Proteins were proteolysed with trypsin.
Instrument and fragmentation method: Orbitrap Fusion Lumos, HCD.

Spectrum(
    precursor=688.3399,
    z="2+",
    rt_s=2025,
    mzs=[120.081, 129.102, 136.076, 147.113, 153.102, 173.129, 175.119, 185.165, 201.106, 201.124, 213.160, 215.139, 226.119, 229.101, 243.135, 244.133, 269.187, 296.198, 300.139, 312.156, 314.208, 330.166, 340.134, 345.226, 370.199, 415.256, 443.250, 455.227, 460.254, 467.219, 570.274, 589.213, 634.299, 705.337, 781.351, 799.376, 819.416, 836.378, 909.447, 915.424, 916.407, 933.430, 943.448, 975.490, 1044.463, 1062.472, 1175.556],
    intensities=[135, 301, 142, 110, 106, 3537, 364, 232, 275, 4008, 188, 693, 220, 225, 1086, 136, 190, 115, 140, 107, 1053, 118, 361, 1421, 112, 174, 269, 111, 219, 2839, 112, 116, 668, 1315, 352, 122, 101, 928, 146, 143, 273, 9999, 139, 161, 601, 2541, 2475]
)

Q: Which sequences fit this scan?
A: TVIEPMAC[Propionamide]DGLR (prob. 90%)

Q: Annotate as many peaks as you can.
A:
a2	173.129
y1	175.119
int VI-CO	185.165
int PM-CO	201.106
b2	201.124
int VI	213.160
int IE-CO	215.139
int PM	229.101
int IE	243.135
b3-H2O	296.198
int PMA	300.139
b3	314.208
y3	345.226
a4	415.256
b4	443.250
y4	460.254
y8²⁺	467.219
int PMAC[Propionamide]D	589.213
y5	634.299
y6	705.337
y7	836.378
y8-H2O	915.424
y8-NH3	916.407
y8	933.430
y9-H2O	1044.463
y9	1062.472
y10	1175.556

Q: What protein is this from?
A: Plasma membrane calcium-transporting ATPase 4 (ATP2B4, P23634), residues 625 to 636.